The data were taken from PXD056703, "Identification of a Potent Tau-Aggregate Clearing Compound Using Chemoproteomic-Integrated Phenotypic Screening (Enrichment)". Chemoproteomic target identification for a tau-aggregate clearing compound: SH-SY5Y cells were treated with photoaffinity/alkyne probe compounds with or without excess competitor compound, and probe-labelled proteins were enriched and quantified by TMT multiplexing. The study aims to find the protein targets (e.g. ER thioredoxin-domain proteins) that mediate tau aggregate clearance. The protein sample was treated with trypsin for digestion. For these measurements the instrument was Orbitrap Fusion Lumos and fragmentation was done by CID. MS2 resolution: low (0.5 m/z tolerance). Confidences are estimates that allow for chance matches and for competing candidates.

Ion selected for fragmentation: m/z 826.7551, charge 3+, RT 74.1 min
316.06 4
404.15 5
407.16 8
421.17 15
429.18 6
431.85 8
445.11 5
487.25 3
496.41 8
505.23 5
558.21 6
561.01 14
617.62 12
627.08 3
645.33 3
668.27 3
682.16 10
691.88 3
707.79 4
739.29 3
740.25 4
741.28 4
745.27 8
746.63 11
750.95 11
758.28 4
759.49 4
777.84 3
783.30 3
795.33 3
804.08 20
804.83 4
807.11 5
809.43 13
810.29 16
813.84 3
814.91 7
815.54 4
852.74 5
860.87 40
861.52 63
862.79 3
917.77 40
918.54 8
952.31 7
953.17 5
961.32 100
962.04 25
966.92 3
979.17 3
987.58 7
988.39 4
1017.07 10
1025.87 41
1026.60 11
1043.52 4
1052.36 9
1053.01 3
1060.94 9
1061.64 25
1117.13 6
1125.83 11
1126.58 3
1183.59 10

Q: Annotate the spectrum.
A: [(505.23, "y2"), (431.85, "y3^2"), (496.41, "y4^2"), (561.01, "y5^2"), (617.62, "y6^2"), (682.16, "y7^2"), (746.63, "y8^2"), (804.08, "y9^2"), (860.87, "y10^2"), (917.77, "y11^2"), (961.32, "y12^2"), (1025.87, "y13^2"), (1060.94, "y14^2"), (1125.83, "y15^2"), (750.95, "y15^3"), (429.18, "b4"), (558.21, "b5"), (645.33, "b6"), (758.28, "b7"), (740.25, "b7-18"), (1052.36, "b16^2 or y14-18^2")]

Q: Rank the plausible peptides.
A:
1) IDEAESLNDEELEEK(+229.16)EK(+229.16) 99%

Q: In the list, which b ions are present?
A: b4, b5, b6 and b7.